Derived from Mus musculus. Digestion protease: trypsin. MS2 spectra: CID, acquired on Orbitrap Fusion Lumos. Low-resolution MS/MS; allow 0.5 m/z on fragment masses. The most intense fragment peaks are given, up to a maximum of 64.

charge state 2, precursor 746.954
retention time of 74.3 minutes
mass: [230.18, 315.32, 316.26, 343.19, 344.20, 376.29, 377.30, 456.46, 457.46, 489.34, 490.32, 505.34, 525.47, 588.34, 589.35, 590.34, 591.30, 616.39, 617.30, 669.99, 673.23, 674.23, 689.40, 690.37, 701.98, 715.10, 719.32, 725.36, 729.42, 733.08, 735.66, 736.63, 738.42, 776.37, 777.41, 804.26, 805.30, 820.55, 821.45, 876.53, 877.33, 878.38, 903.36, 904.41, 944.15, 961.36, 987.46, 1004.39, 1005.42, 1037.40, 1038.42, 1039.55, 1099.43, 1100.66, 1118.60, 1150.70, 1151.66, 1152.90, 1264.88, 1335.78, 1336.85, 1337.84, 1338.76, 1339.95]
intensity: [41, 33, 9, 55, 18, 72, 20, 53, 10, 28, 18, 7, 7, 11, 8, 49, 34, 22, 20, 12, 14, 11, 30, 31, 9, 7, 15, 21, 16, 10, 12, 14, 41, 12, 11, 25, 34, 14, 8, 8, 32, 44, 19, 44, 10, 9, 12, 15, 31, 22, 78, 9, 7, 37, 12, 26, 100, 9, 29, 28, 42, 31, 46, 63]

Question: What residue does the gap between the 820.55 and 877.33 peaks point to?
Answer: Spacing 56.78 -> glycine (G), residue mass 57.02.

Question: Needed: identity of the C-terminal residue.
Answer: Lysine (K).

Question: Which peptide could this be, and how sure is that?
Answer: {"(+229.16)-ILC(+57.02)GMVTIK(+229.16)": "firm, 99%"}

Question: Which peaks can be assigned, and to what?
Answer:
376.29: y1+
343.19: b1+
456.46: b2+
590.34: y3+
315.32: a1+
877.33: y6+
689.40: y4+
489.34: y2+
1150.70: y8+
804.26: b5+
1037.40: y7+
616.39: b3+
377.30: y1+ M+1
903.36: b6+
1004.39: b7+
820.55: y5+
673.23: b4+
776.37: a5+
588.34: a3+
457.46: b2+ M+1
821.45: y5+ M+1
1099.43: b8-H2O+

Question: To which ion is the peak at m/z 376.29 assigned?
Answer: mz=376.29; ion=y1+; description=the last residue (K), charge 1+